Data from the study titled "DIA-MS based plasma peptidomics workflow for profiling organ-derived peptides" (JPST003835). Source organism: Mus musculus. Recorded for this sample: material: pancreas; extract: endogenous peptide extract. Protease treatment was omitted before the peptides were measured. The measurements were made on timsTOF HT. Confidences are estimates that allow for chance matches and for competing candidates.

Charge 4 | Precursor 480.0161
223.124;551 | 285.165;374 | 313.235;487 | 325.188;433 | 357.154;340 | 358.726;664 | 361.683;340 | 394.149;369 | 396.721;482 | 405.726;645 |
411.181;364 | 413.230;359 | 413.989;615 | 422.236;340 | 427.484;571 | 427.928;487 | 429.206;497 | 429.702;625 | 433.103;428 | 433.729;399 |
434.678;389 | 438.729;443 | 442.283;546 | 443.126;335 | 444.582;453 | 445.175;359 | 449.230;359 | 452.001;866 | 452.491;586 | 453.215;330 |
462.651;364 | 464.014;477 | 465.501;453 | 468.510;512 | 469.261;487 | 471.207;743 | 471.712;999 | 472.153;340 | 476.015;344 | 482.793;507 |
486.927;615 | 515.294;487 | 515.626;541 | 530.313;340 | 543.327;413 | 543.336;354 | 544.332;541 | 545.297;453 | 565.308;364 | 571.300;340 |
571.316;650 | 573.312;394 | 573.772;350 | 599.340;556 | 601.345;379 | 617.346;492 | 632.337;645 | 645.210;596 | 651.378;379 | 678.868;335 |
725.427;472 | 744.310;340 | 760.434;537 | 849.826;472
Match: RAITEKETVEKERQSI - 90%
Formula: C80H141N25O29
Calculated mass: 1916.0327 Da
Cleavages seen: 5 of 15
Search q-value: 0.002
Taxon: Mus musculus
Measured neutral mass: 1916.035 Da
Order not fixed by the main ion series: R1-T4, K6-E7, T8-E10, E12-I16
Assignments:
223.124;551 [unknown] | 285.165;374 [unknown] | 313.235;487 [a3] | 325.188;433 [unknown] | 357.154;340 [unknown] | 358.726;664 [unknown] | 361.683;340 [unknown] | 394.149;369 [unknown] | 396.721;482 [unknown] | 405.726;645 [b7-H2O 2+] |
411.181;364 [unknown] | 413.230;359 [unknown] | 413.989;615 [unknown] | 422.236;340 [unknown] | 427.484;571 [unknown] | 427.928;487 [unknown] | 429.206;497 [unknown] | 429.702;625 [unknown] | 433.103;428 [unknown] | 433.729;399 [unknown] |
434.678;389 [unknown] | 438.729;443 [unknown] | 442.283;546 [b4] | 443.126;335 [unknown] | 444.582;453 [unknown] | 445.175;359 [unknown] | 449.230;359 [unknown] | 452.001;866 [unknown] | 452.491;586 [unknown] | 453.215;330 [unknown] |
462.651;364 [unknown] | 464.014;477 [unknown] | 465.501;453 [unknown] | 468.510;512 [unknown] | 469.261;487 [unknown] | 471.207;743 [unknown] | 471.712;999 [unknown] | 472.153;340 [unknown] | 476.015;344 [unknown] | 482.793;507 [unknown] |
486.927;615 [unknown] | 515.294;487 [unknown] | 515.626;541 [unknown] | 530.313;340 [unknown] | 543.327;413 [a5] | 543.336;354 [unknown] | 544.332;541 [unknown] | 545.297;453 [y9 2+] | 565.308;364 [unknown] | 571.300;340 [unknown] |
571.316;650 [b5] | 573.312;394 [unknown] | 573.772;350 [unknown] | 599.340;556 [unknown] | 601.345;379 [unknown] | 617.346;492 [unknown] | 632.337;645 [y5] | 645.210;596 [unknown] | 651.378;379 [unknown] | 678.868;335 [unknown] |
725.427;472 [unknown] | 744.310;340 [unknown] | 760.434;537 [y6] | 849.826;472 [unknown]